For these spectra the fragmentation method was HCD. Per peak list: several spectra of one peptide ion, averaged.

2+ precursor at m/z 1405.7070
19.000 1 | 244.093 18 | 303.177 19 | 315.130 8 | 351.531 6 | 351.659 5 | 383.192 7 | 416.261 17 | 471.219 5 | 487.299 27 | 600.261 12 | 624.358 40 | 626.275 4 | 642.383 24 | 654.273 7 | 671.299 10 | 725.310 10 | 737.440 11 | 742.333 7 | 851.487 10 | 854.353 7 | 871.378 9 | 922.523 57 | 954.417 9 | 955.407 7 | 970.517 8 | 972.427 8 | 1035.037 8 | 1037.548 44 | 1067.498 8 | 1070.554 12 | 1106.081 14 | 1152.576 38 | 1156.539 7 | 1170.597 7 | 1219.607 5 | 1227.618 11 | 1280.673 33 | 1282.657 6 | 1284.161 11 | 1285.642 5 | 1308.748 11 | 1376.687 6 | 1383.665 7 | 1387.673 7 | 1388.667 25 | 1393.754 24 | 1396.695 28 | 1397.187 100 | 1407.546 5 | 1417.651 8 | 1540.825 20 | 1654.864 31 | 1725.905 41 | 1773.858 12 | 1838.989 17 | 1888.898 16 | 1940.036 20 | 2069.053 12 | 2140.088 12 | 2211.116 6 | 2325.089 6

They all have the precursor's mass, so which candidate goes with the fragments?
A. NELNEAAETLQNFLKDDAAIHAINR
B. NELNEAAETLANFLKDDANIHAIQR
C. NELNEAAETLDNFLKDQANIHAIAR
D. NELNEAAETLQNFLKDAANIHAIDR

Selected: B, NELNEAAETLANFLKDDANIHAIQR.

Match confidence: secure
Assignments: {"303.177": "y(2)", "416.261": "y(3)", "487.299": "y(4)", "624.358": "y(5)", "737.440": "y(6)", "851.487": "y(7)", "922.523": "y(8)", "1037.548": "y(9)", "1152.576": "y(10)", "1280.673": "y(11)", "1393.754": "y(12)", "1540.825": "y(13)", "1654.864": "y(14)", "1725.905": "y(15)", "1838.989": "y(16)", "1940.036": "y(17)", "970.517": "y(17)²⁺", "2069.053": "y(18)", "1035.037": "y(18)²⁺", "2140.088": "y(19)", "1070.554": "y(19)²⁺", "1106.081": "y(20)²⁺", "1170.597": "y(21)²⁺", "1227.618": "y(22)²⁺", "1284.161": "y(23)²⁺", "244.093": "b(2)", "471.219": "b(4)", "600.261": "b(5)", "671.299": "b(6)", "742.333": "b(7)", "871.378": "b(8)", "972.427": "b(9)", "1156.539": "b(11)", "1417.651": "b(13)", "1773.858": "b(16)", "1888.898": "b(17)", "654.273": "b(6)-NH3", "725.310": "b(7)-NH3", "854.353": "b(8)-NH3", "954.417": "b(9)-H2O", "955.407": "b(9)-NH3", "1067.498": "b(10)-H2O", "1396.695": "precursor-H2O²⁺", "1397.187": "precursor-NH3²⁺", "315.130": "internal-NEA"}